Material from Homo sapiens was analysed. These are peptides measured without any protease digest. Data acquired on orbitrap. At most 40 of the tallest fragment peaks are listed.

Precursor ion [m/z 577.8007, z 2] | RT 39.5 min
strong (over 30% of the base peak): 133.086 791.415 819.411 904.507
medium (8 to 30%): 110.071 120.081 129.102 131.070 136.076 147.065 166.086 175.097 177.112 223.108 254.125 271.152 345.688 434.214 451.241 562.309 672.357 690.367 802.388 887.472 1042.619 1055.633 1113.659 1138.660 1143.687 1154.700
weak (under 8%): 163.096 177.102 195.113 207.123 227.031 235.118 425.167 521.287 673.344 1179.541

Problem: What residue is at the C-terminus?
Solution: F, that is, phenylalanine.

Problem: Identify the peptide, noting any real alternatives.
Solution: NRYKQEIGF
Certainty: 99%

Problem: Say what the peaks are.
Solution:
- immonium F, 120.081
- immonium Y, 136.076
- y1+, 166.086
- y2+, 223.108
- b2-NH3+, 254.125
- b2+, 271.152
- b5++, 345.688
- b3+, 434.214
- b4+, 562.309
- b5-H2O+, 672.357
- b5-NH3+, 673.344
- b5+, 690.367
- a6+, 791.415
- b6-NH3+, 802.388
- b6+, 819.411

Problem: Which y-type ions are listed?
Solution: y1 and y2.